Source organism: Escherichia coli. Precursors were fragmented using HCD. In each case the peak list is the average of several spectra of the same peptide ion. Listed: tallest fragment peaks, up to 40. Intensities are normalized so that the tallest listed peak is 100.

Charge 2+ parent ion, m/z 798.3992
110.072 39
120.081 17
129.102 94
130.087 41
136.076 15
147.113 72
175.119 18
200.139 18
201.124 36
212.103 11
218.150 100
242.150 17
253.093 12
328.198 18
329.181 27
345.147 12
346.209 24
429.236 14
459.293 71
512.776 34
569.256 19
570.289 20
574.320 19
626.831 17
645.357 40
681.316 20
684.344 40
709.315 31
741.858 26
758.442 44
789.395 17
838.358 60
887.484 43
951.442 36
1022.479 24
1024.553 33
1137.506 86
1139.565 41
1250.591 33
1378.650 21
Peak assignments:
- y_1 +K, 147.113
- y_2 +A, 218.150
- y_3 +Q, 346.209
- y_4 +L, 459.293
- y_5 +D, 574.320
- y_6 +A, 645.357
- y_7 +I, 758.442
- y_8 +E, 887.484
- y_9++ +H, 512.776
- y_10 +D, 1139.565
- y_10++, 570.289
- y_11++ +I, 626.831
- y_12++ +D, 684.344
- y_13++ +D, 741.858
- b_6, 709.315
- b_7 +E, 838.358
- b_8 +I, 951.442
- b_9 +A, 1022.479
- b_10 +D, 1137.506
- b_10++, 569.256
- b_11 +L, 1250.591
- b_12 +Q, 1378.650
- y_1-H2O, 129.102
- y_1-NH3, 130.087
- y_2-H2O, 200.139
- y_3-H2O, 328.198
- y_3-NH3, 329.181
- b_12-NH3++, 681.316
- a_2, 201.124
- parent-H2O++, 789.395
- int. LQ, 242.150
- int. DH, 253.093
- imm(H), 110.072
Top hit: IDDIDHEIADLQAK
Probability: 75%
Close rivals: IDN(+0.98)IDHEIADLQAK 15%